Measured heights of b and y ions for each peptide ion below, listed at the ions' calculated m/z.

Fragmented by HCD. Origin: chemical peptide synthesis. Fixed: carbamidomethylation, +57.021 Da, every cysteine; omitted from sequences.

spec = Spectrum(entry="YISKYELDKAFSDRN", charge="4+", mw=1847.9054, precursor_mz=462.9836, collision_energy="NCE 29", moz=[133.061,277.155,289.162,319.648,404.189,419.214,476.728,491.221,495.916,524.927,533.270,562.621,597.791,638.289,679.323,709.326,743.370,786.886,837.421,952.448,1065.532], rel_int=[0.110,0.080,0.080,0.030,0.070,0.150,0.120,0.410,0.140,0.780,0.200,0.390,0.210,0.410,1.000,0.300,0.120,0.290,0.060,0.070,0.030], annotation=["y(1)","b(2)","y(2)","y(5)++","y(3)","y(7)++","y(8)++","y(4)","y(12)+++","y(13)+++","y(9)++","y(14)+++","y(10)++","y(5)","y(11)++","y(6)","y(12)++","y(13)++","y(7)","y(8)","y(9)"])

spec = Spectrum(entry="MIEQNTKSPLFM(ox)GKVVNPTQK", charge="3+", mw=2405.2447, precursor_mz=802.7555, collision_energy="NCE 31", moz=[147.113,245.132,275.171,374.174,376.219,473.272,559.305,587.315,616.276,632.840,686.383,717.324,737.908,781.424,785.452,895.995,913.547,932.451,953.017,967.497,970.568,1017.046,1081.567,1117.603,1142.587,1474.809], rel_int=[0.486,0.657,0.286,0.257,0.171,0.914,0.229,0.400,0.114,0.143,0.571,0.114,0.314,1.000,0.543,0.143,0.171,0.200,0.171,0.200,0.428,0.171,0.229,0.200,0.114,0.114], annotation=["y(1)","b(2)","y(2)","b(3)","y(3)","y(4)","y(10)++","y(5)","b(5)","y(11)++","y(6)","b(6)","y(13)++","y(14)++","y(7)","y(16)++","y(8)","b(8)","y(17)++","b(17)++","y(9)","y(18)++","y(19)++","y(10)","b(10)","y(13)"])

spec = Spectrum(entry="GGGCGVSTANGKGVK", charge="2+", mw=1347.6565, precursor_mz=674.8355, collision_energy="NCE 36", moz=[147.113,172.072,303.203,332.102,389.124,431.298,488.192,488.319,602.362,673.399,774.447,861.479,960.547,1017.569], rel_int=[0.140,0.080,0.150,0.080,0.150,0.150,0.080,0.150,0.160,0.100,0.270,1.000,0.120,0.380], annotation=["y(1)","b(3)","y(3)","b(4)","b(5)","y(4)","b(6)","y(5)","y(6)","y(7)","y(8)","y(9)","y(10)","y(11)"])

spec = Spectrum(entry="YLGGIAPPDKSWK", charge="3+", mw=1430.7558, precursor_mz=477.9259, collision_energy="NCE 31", moz=[147.113,277.155,333.192,334.176,380.703,391.198,420.224,429.229,464.748,521.290,548.319,549.801,550.293,575.319,578.311,634.854,663.346,760.399,857.452,928.489], rel_int=[0.043,0.118,0.021,0.011,0.032,0.021,0.118,0.581,0.151,0.011,0.075,0.043,0.032,0.011,0.269,0.065,0.043,0.355,1.000,0.194], annotation=["y(1)","b(2)","y(2)","b(3)","y(6)++","b(4)","y(3)","y(7)++","y(8)++","y(9)++","y(4)","y(10)++","b(11)++","b(6)","y(11)++","y(12)++","y(5)","y(6)","y(7)","y(8)"])

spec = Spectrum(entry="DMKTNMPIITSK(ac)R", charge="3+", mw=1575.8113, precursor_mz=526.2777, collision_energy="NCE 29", moz=[175.119,247.075,267.156,323.698,345.224,361.154,409.680,428.766,432.257,533.304,590.260,646.388,721.301,759.472,856.525,931.438], rel_int=[0.040,0.010,0.060,0.060,0.010,0.040,0.140,0.150,0.240,0.900,0.170,1.000,0.680,0.160,0.140,0.220], annotation=["y(1)","b(2)","y(4)++","y(5)++","y(2)","b(6)++","b(7)++","y(7)++","y(3)","y(4)","b(5)","y(5)","b(6)","y(6)","y(7)","b(8)"])

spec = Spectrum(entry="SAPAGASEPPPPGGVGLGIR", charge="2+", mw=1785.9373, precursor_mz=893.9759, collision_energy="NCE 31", moz=[256.129,384.188,455.225,461.777,510.303,515.330,542.257,558.830,671.299,814.941,825.494,922.547,1019.600,1116.652,1245.695,1332.727,1403.764,1460.786,1531.823], rel_int=[0.020,0.050,0.030,0.120,0.090,0.020,0.010,0.320,0.040,0.040,0.050,0.110,0.190,1.000,0.060,0.100,0.020,0.030,0.010], annotation=["b(3)","b(5)","b(6)","y(10)++","y(11)++","y(5)","b(7)","y(12)++","b(8)","y(18)++","y(9)","y(10)","y(11)","y(12)","y(13)","y(14)","y(15)","y(16)","y(17)"])